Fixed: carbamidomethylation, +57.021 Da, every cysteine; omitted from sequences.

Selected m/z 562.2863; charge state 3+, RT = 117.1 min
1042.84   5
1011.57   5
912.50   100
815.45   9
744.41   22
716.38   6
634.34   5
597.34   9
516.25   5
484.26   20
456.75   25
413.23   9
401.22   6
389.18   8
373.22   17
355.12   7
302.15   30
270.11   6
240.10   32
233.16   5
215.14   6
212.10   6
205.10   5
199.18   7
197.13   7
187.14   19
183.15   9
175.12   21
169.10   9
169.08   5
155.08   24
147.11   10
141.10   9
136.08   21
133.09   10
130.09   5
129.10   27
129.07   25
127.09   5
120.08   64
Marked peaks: 175.12 = y1+ +R, 413.23 = y3+ +TH, 484.26 = y4+ +A, 597.34 = y5+ +L, 744.41 = y6+ +F, 815.45 = y7+ +A, 912.50 = y8+ +P, 456.75 = y8++, 1011.57 = y9+ +V, 240.10 = b2-H2O+, 355.12 = b3-H2O+, 127.09 = internal PG-CO, 141.10 = internal PA-CO, 155.08 = internal PG, 169.10 = internal PA, 197.13 = internal VP, 205.10 = internal GF, 270.11 = internal DPG, 302.15 = internal PGF, 401.22 = internal PGFV, 120.08 = F immonium
Putative peptide: EQDPGFVPAFLATHR (0.99)
Monoisotopic mass: 1683.8369 Da | Error: +0.1 ppm | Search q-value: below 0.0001 | Organism: Mus musculus | Precursor neutral mass: 1683.837 Da

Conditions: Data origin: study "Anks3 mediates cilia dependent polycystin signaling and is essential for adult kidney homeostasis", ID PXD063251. The sample is from Mus musculus. Sample conditions: strain: Pkd1 flox/flox; Pax8rtTA; TetOCre; material: primary kidney cell culture; extract: anti-Anks3 immunoprecipitate, 75 kDa gel band. The digesting enzyme was trypsin. MS used: Q Exactive Plus.